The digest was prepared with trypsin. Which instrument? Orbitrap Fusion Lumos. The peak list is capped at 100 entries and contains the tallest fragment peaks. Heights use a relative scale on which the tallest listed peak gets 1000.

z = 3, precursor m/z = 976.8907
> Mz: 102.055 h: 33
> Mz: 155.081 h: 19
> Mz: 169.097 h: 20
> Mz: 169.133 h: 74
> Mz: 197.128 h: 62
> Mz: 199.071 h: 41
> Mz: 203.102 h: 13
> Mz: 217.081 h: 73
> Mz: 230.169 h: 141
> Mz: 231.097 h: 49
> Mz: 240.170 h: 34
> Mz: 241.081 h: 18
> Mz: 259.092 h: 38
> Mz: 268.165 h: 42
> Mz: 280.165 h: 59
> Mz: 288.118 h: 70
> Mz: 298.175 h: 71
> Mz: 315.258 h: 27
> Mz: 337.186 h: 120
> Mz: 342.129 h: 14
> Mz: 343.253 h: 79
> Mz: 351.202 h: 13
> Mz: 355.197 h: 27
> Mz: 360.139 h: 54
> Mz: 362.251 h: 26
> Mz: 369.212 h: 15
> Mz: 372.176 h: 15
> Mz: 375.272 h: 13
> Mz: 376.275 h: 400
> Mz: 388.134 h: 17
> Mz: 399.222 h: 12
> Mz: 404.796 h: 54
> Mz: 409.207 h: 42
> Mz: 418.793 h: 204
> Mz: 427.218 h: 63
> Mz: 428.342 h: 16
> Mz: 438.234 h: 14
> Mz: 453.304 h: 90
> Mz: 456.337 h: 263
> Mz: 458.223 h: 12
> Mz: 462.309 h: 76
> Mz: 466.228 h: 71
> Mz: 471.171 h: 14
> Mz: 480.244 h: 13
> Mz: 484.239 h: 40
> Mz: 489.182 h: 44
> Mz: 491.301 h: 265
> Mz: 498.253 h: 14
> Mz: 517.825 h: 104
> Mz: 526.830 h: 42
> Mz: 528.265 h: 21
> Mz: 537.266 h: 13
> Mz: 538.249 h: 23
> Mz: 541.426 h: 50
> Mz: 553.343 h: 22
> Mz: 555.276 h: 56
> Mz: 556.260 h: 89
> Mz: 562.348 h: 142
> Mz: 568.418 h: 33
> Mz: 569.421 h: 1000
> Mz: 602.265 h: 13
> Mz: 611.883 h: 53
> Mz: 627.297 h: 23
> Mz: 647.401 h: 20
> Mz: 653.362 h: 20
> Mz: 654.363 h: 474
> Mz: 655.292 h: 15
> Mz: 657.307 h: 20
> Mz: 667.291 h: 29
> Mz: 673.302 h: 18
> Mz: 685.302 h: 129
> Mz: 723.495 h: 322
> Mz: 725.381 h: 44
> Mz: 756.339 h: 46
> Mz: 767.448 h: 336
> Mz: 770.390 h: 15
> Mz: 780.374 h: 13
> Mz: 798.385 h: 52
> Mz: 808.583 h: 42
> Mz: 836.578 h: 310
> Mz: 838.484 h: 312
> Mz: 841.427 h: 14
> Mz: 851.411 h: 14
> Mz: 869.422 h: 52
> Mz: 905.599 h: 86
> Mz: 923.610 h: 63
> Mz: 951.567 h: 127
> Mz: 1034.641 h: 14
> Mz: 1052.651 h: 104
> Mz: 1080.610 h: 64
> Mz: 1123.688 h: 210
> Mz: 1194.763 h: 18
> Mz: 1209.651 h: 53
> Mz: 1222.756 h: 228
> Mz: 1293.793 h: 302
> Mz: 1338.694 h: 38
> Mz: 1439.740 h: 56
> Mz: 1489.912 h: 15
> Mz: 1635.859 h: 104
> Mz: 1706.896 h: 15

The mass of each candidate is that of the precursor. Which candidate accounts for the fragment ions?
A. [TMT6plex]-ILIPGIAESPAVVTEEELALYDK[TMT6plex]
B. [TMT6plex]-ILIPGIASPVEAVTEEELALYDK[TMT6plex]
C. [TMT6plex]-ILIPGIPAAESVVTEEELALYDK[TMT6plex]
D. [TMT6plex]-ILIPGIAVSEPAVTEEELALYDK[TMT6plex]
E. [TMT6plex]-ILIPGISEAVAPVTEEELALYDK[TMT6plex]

E = [TMT6plex]-ILIPGISEAVAPVTEEELALYDK[TMT6plex].

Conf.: near certain
Identified fragments:
102.06: immonium E
155.08: internal PG
169.10: internal AP
169.13: internal PV-CO
197.13: internal PV
199.07: internal SE-H2O
203.10: internal TE-CO
217.08: internal SE
230.17: whole tag
231.10: internal TE
241.08: internal EE-H2O
259.09: internal EE
268.17: internal IPG
280.17: internal PVT-H2O
288.12: internal SEA
298.18: internal PVT
315.26: a1
342.13: internal TEE-H2O
343.25: b1
355.20: internal PGIS
360.14: internal TEE
369.21: internal APVT
372.18: internal EEL
376.28: y1
388.13: internal EEE
427.22: internal PVTE
428.34: a2
456.34: b2
484.24: internal PGISE
489.18: internal TEEE
491.30: y2
541.43: a3
555.28: internal PGISEA
556.26: internal PVTEE
569.42: b3
654.36: y3
685.30: internal PVTEEE
723.50: b5
767.45: y4
808.58: a6
836.58: b6
838.48: y5
905.60: b7-H2O
923.61: b7
951.57: y6
1034.64: b8-H2O
1052.65: b8
1080.61: y7
1123.69: b9
1194.76: a10
1209.65: y8
1222.76: b10
1293.79: b11
1338.69: y9
1439.74: y10
1489.91: b13
1635.86: y12
1706.90: y13